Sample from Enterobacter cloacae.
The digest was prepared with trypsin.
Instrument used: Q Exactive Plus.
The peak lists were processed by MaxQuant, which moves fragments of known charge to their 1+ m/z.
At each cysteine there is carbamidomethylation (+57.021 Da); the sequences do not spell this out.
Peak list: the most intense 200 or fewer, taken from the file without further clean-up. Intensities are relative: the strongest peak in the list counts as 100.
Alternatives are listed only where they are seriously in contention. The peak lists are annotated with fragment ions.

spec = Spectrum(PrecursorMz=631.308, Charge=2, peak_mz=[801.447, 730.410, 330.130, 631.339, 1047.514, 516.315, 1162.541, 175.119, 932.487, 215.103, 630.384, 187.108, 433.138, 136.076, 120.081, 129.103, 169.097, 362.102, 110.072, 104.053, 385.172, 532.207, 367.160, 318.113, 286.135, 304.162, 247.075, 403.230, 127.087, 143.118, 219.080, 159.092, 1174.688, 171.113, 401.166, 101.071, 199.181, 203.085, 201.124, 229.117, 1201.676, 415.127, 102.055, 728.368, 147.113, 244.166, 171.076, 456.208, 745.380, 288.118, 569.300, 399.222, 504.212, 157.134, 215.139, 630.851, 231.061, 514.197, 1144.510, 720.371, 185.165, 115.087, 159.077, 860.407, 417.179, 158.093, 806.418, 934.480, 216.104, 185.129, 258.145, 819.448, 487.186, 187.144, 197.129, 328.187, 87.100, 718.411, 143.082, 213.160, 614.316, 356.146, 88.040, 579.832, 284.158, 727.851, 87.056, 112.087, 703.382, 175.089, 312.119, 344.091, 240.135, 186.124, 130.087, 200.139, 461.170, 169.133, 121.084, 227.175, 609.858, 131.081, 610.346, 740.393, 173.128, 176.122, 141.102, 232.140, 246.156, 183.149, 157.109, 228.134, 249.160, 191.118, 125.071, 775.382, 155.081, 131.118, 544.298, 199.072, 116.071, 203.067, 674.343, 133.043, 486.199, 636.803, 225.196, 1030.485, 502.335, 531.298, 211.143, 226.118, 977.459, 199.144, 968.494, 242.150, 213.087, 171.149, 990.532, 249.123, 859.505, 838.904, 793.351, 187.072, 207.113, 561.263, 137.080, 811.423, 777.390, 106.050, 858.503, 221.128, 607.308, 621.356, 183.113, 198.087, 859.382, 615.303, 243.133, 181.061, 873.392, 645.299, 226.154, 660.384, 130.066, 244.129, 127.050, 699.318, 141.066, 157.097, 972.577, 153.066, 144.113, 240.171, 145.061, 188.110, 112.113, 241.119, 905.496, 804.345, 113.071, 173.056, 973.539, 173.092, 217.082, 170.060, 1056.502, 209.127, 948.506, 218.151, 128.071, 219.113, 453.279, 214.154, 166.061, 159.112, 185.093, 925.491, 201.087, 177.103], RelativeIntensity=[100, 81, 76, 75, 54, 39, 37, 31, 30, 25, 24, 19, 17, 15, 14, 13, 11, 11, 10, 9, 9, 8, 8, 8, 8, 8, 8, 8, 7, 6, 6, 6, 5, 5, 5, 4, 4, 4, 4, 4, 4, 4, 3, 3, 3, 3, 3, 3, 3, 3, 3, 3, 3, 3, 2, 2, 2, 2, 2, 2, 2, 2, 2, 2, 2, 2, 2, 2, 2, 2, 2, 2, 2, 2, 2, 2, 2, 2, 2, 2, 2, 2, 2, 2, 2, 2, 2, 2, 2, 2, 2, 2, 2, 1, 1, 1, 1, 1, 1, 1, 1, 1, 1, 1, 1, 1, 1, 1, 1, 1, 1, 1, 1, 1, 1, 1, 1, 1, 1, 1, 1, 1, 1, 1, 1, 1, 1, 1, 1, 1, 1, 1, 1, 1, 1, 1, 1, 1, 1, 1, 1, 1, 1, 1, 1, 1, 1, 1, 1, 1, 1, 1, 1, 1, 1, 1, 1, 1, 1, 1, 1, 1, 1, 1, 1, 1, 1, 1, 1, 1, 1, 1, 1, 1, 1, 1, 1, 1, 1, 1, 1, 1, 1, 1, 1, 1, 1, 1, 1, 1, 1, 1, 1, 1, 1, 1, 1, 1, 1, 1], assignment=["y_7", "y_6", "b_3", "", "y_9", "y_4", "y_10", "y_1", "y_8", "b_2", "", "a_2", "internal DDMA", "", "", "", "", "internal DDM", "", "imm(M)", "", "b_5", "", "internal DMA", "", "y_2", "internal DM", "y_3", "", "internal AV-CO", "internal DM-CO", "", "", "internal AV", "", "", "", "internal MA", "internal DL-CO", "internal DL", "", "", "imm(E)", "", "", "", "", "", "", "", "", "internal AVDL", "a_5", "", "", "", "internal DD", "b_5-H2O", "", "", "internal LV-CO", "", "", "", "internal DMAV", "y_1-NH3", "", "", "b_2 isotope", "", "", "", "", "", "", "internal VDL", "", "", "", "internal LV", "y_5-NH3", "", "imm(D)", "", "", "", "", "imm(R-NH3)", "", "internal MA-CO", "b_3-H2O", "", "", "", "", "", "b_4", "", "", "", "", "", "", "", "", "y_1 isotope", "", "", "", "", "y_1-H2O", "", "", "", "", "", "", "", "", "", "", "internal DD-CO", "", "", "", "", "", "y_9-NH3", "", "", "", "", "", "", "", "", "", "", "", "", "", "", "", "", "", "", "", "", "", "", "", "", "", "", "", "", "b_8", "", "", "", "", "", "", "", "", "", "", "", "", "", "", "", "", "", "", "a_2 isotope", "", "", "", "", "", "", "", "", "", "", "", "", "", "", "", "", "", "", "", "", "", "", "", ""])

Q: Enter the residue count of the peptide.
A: It has 11 residues.

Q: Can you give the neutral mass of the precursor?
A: Neutral mass: 1260.601 Da; formula: (m/z − 1.00728) × 2.

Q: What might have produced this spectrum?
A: VDDMAVDLVER, 99%